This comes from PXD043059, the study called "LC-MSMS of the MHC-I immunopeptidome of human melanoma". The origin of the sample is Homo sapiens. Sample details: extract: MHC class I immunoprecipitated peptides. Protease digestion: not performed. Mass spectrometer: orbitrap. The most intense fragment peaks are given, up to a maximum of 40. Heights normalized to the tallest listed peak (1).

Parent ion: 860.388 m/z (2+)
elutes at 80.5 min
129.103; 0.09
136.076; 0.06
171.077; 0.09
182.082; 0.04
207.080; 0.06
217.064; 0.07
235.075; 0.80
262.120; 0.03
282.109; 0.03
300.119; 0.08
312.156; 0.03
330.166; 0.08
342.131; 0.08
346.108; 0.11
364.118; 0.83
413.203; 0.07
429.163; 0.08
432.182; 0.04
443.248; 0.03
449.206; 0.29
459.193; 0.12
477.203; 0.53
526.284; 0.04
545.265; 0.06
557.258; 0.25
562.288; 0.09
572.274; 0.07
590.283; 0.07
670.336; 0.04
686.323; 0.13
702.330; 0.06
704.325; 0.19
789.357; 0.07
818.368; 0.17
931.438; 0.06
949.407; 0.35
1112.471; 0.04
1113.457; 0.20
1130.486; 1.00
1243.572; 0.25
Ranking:
1) M[Oxidation]SEILPDESKFNMY (prob. 99%)
Mods: oxidation on M1 | Formula: C75H114N16O26S2 | Theoretical neutral mass: 1718.7532 Da | Matched intensity: 85% | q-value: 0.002 | Protein: Peroxisomal ATPase PEX1 (PEX1, O43933) | Position in protein: 1113-1126
Assignments: imm. Y = 136.076 | b2-CH4SO = 171.077 | y1 = 182.082 | a2 = 207.080 | b2-H2O = 217.064 | b2 = 235.075 | FN internal = 262.120 | b3-CH4SO = 300.119 | SEI-H2O internal = 312.156 | SEI internal = 330.166 | PDE internal = 342.131 | b3-H2O = 346.108 | b3 = 364.118 | b4-CH4SO = 413.203 | PDES internal = 429.163 | SEIL internal = 443.248 | a4 = 449.206 | b4-H2O = 459.193 | b4 = 477.203 | PDESK internal = 557.258 | a5 = 562.288 | b5-H2O = 572.274 | b5 = 590.283 | y5 = 702.330 | b12(2+) = 704.325 | y6 = 789.357 | y9-H2O = 1112.471 | y9-NH3 = 1113.457 | y9 = 1130.486 | y10 = 1243.572